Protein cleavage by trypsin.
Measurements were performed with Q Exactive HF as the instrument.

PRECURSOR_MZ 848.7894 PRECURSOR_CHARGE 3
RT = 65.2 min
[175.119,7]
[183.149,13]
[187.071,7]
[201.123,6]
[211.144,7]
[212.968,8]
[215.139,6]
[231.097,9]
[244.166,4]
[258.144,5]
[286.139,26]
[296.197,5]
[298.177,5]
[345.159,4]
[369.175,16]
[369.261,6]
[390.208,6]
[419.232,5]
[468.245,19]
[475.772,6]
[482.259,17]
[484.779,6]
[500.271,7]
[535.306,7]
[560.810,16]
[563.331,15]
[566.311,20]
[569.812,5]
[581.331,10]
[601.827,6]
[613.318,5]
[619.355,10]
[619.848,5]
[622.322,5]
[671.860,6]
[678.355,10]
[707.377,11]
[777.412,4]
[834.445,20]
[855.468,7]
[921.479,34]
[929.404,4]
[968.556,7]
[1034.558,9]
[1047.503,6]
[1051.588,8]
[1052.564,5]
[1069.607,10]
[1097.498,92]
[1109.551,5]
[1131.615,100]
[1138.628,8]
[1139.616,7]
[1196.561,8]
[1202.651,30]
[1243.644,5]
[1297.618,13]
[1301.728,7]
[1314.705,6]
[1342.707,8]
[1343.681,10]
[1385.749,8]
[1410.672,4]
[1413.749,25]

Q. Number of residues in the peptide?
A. Residue count: 24.

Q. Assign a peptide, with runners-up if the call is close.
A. {"VLRPGSSASLTC[Propionamide]VAPLSGVDFQLR": "near certain"}

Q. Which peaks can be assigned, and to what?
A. 175.119 (y1+) | 183.149 (internal PL-CO) | 201.123 (internal SL) | 211.144 (internal PL) | 215.139 (internal LT) | 258.144 (internal LSG) | 298.177 (internal PLS) | 345.159 (internal C[Propionamide]VA) | 369.261 (b3+) | 419.232 (b9-H2O++) | 475.772 (b10-H2O++) | 484.779 (b10++) | 535.306 (b11++) | 563.331 (y4+) | 566.311 (y10++) | 601.827 (y11++) | 613.318 (b12-H2O++) | 622.322 (b12++) | 671.860 (b13++) | 678.355 (y5+) | 707.377 (b14++) | 834.445 (y7+) | 855.468 (b9+) | 921.479 (y8+) | 968.556 (b10+) | 1034.558 (y9+) | 1051.588 (b11-H2O+) | 1052.564 (b11-NH3+) | 1069.607 (b11+) | 1131.615 (y10+) | 1202.651 (y11+) | 1243.644 (b12+) | 1301.728 (y12+) | 1342.707 (b13+) | 1385.749 (a14+) | 1413.749 (b14+)

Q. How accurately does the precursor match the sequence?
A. From the calculated m/z, 848.7916, an error of -2.6 ppm follows.

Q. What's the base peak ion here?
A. The peak at m/z 1131.615 is assigned to y10+, which represents the last 10 residues (PLSGVDFQLR), charge 1+.